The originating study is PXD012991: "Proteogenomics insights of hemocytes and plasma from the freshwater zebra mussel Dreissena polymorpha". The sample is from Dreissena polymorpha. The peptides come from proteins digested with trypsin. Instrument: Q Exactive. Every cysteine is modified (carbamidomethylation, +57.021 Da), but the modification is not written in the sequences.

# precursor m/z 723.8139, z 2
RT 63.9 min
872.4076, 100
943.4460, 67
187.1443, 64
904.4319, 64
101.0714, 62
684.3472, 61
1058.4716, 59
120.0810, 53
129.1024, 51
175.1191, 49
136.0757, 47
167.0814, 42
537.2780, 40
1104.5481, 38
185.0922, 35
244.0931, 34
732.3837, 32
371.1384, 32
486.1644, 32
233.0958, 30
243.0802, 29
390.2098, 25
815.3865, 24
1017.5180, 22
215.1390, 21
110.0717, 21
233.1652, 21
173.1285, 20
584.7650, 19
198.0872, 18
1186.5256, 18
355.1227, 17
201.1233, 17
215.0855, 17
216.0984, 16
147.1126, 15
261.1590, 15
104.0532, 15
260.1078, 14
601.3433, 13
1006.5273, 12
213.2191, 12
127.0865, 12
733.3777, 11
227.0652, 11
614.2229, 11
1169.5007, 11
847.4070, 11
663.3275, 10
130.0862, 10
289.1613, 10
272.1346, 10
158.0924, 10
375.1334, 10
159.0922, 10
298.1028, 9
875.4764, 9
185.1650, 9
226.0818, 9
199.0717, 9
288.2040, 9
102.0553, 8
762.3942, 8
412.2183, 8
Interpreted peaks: 101.0714 is imm Q, 102.0553 is a1, 104.0532 is imm M, 120.0810 is imm F, 158.0924 is y1-NH3, 175.1191 is y1, 198.0872 is int. TN-H2O, 216.0984 is int. TN, 233.0958 is a2, 243.0802 is b2-H2O, 244.0931 is int. QD, 260.1078 is int. MQ, 272.1346 is y2-NH3, 289.1613 is y2, 371.1384 is b3-H2O, 375.1334 is int. MQD, 390.2098 is y3, 486.1644 is b4-H2O, 537.2780 is y4, 584.7650 is y10-H2O 2+, 614.2229 is b6-H2O, 684.3472 is y5, 815.3865 is y6, 872.4076 is y7, 943.4460 is y8, 1058.4716 is y9, 1169.5007 is y10-NH3, 1186.5256 is y10
Possible identities:
* EMQDAGMFFTNR: 0.99
Chemical formula: C61H91N17O20S2
Calculated mass: 1445.6068 Da
Precursor mass error: +4.5 ppm
Intensity explained: 54%
Bond coverage: 10 of 11
Organism: Dreissena polymorpha